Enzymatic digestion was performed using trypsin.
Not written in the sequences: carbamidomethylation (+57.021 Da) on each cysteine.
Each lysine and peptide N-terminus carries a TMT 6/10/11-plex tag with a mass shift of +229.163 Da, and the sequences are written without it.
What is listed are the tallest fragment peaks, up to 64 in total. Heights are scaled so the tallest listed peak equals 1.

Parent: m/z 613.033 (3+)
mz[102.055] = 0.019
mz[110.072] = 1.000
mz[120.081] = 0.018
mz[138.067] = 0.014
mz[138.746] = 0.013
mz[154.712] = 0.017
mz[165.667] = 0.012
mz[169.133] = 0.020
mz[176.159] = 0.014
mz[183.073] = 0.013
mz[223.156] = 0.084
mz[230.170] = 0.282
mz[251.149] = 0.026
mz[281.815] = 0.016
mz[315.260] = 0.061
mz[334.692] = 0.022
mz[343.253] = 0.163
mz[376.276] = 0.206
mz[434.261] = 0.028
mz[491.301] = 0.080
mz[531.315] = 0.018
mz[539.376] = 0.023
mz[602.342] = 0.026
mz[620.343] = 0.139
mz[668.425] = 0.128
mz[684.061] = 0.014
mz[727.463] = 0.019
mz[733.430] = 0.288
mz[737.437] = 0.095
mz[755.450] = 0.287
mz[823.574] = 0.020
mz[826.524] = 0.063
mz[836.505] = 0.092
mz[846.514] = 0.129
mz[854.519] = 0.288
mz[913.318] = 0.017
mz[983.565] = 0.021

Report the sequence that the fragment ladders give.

The 3+ precursor ion, m/z 613.033, has neutral mass 1836.077 Da.

y series, reading in from the C-terminus, initial value water plus a proton (19.018):
y1 376.276: +357.258 = K(+229.16)
y2 491.301: +115.025 = D
y3 620.343: +129.042 = E
y4 733.430: +113.087 = L/I
y5 846.514: +113.084 = L/I
y6 983.565: +137.051 = H
Delta mass, final y ion to intact peptide (MH+): 853.52 = a gap that this step does not resolve

b series | from N-terminus | start H+ (1.007):
b1 343.253: +342.246 = L/I with the terminal +229.16
b3 539.376: +196.123 = a gap that fits P + V (order open)
b5 755.450: +216.074 = a gap that fits D + T, or E + S (order open)
b6 854.519: +99.069 = V

These steps get as far as L[196.123][216.074]VHLLEDK, leaving the gaps open. Read L as L or I.

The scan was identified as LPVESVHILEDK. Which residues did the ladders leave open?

Gap 196.123 -> PV (196.121)
Gap 216.074 -> ES (216.075)
The peptide's calculated mass is 1836.076 Da.

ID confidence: near certain, 99%
Fragment ions: 376.276 y1, 491.301 y2, 620.343 y3, 733.430 y4, 846.514 y5, 983.565 y6, 343.253 b1, 539.376 b3, 755.450 b5, 854.519 b6, 737.437 b5-18, 836.505 b6-18, 315.260 a1, 826.524 a6, 223.156 int. HI-28, 251.149 int. HI, 102.055 E immonium, 110.072 H immonium, 230.170 intact tag